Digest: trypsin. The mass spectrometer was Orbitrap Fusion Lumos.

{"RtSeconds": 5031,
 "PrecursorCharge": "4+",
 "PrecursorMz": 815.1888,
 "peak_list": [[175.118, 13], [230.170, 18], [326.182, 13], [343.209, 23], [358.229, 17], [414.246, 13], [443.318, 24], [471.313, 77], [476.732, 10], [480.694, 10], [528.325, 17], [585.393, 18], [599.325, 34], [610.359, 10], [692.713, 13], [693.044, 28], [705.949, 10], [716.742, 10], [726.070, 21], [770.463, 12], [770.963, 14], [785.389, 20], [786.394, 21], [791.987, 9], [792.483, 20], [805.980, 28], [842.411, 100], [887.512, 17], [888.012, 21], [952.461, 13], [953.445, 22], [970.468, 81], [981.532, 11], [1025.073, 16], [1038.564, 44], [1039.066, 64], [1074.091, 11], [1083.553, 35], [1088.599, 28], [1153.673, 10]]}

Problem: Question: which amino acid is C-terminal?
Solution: That is arginine (R).

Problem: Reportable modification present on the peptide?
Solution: Affirmative: a TMT 6/10/11-plex tag on K5 and a TMT 6/10/11-plex tag on K9.

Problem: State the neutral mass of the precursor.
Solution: Neutral mass: 3256.726 Da; formula: (m/z − 1.00728) × 4.

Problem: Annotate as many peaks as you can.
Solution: 842.411 y9; 970.468 y10; 1039.066 b15(2+)+i; 1038.564 b15(2+); 1083.553 y11; 599.325 y6; 693.044 b15(3+)+i; 805.980 b11(2+); 343.209 y3; 953.445 y10-NH3; 888.012 b12(2+)+i; 785.389 y8; 230.170 whole tag; 887.512 b12(2+); 770.963 b10(2+)+i; 952.461 y10-H2O; 692.713 b15(3+); 414.246 y4; 175.118 y1; 326.182 y3-NH3; 770.463 b10(2+); 476.732 y10-H2O(2+)

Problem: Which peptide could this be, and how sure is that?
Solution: AGIPK[TMT6plex]EEVK[TMT6plex]EAYMGNVLQGGEGQAPAR, almost certain

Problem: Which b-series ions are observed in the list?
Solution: b10, b11, b12 and b15.

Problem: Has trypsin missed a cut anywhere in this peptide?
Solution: The enzyme failed to cut after K5 and K9, giving a count of 2.